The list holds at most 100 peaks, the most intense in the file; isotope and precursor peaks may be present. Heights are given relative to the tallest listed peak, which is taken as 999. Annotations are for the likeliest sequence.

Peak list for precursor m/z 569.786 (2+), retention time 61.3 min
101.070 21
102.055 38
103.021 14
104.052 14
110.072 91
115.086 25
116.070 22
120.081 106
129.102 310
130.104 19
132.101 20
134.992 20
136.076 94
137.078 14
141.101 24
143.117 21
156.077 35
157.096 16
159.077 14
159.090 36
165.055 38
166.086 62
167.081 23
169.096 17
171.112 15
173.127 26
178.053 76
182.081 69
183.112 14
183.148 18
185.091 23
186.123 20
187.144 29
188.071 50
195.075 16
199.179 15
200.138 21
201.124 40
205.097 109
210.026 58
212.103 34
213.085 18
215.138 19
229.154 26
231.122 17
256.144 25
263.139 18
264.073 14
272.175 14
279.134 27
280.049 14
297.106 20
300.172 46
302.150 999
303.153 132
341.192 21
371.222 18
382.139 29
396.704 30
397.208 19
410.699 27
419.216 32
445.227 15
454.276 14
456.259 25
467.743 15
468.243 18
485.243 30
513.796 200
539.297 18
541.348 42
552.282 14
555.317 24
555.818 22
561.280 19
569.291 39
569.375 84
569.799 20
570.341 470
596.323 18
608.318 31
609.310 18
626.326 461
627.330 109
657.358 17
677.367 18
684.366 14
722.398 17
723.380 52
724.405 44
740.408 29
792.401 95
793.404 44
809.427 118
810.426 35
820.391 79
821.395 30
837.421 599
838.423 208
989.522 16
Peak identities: 143.12 IG-CO internal, 157.10 a2, 159.09 Imm-W, 167.08 b2-H2O, 171.11 IG internal, 185.09 b2, 205.10 y1, 212.10 PN internal, 213.09 DP internal, 302.15 y2, 303.15 y2 isotope, 341.19 b3, 410.70 b8-NH3++, 419.22 b8++, 454.28 b4, 467.74 b9++, 468.24 b9++ isotope, 539.30 PRIGD internal, 561.28 p-NH3++, 608.32 b6-H2O, 609.31 b6-NH3, 626.33 b6, 627.33 b6 isotope, 723.38 b7, 809.43 a8, 810.43 a8 isotope, 820.39 b8-NH3, 821.40 b8-NH3 isotope, 837.42 b8, 838.42 b8 isotope
Call: SPRIGDPNPW
P(correct): 0.99
Elemental formula: C51H75N15O15 | Theoretical neutral mass: 1137.5567 Da | Bond coverage: 7 of 9 | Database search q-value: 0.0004 | From protein: Contactin-associated protein 1 (CNTNAP1, P78357) | Location: 62-71 | Protein's organism: Homo sapiens | Observed mass: 1137.557 Da

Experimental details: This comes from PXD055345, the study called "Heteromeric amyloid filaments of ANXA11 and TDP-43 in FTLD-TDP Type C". Derived from Homo sapiens. The sample: material: prefrontal cortex, sarkosyl-insoluble filament extract; clinical group: FTLD-TDP type C; extract: sarkosyl-insoluble, chymotrypsin digest; fraction: 3. Peptides were generated by digestion with chymotrypsin. Precursors were fragmented using HCD; instrument: Q Exactive Plus.